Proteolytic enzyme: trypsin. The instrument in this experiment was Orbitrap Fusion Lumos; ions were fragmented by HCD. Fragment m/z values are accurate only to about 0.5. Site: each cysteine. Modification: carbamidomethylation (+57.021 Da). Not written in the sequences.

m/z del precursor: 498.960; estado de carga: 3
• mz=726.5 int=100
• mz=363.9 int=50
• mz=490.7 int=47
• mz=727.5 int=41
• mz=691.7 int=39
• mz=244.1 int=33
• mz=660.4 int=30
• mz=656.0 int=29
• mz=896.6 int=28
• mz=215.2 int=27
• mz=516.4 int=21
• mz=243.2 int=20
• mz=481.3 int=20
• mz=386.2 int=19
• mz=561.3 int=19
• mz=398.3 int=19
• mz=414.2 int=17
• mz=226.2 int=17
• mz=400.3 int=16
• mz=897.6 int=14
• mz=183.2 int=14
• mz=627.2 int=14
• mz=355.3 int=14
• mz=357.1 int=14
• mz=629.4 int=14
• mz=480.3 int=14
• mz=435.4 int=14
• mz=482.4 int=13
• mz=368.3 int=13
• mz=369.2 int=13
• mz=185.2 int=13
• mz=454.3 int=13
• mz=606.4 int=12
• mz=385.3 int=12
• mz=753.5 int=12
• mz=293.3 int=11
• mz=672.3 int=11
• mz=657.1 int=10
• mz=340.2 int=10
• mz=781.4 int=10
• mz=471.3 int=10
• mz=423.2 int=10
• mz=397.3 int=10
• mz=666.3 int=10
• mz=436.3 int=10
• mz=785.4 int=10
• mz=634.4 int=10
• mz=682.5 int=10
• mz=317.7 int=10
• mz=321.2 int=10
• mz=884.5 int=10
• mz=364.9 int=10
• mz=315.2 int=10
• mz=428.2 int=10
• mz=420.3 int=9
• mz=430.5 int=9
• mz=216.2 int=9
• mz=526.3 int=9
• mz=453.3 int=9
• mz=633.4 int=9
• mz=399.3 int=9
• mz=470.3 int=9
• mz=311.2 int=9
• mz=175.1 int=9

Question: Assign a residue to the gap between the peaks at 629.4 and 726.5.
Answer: That is a gap of 97.1, so it matches proline (P) (residue mass 97.1).

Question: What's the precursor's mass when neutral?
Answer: The m/z less the proton mass (1.00728), all multiplied by 3, is 1493.858 Da.

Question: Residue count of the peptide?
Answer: 13 amino acid residues.

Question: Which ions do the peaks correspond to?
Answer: 726.5 y6; 363.9 y6^2+; 490.7 b9^2+; 727.5 y6 isotope; 691.7 y12^2+; 896.6 y8; 215.2 a2; 516.4 y4; 243.2 b2; 897.6 y8 isotope; 627.2 y11^2+; 357.1 b3; 629.4 y5; 385.3 b7^2+; 420.3 y7^2+; 175.1 y1

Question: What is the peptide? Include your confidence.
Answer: IENELGIPIVNKR - very strong